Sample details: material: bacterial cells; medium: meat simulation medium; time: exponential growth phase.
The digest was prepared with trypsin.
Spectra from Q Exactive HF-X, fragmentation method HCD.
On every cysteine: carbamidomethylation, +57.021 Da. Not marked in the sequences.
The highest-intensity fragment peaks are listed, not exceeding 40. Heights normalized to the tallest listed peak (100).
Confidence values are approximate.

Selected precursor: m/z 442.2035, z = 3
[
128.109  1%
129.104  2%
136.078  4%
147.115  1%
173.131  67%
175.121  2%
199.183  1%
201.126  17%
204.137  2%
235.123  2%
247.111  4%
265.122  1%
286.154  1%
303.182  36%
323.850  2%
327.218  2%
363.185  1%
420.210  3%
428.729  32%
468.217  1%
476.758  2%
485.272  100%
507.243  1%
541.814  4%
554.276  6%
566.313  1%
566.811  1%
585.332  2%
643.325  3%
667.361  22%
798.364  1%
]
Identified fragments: y1 175.12, y3 363.19, y4 420.21, y5 507.24, y7 798.36, y8++ 468.22, a2 265.12, Imm-Y 136.08
Rank 1: EYPHQYSGGMR [probable, 90%]
Formula: C57H81N17O18S
Theoretical neutral mass: 1323.5666 Da
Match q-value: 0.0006
Source protein: ABC transporter ATP-binding protein (oppD, A0A1D2K3E4)
Residues: 153-163
Measured neutral mass: 1323.589 Da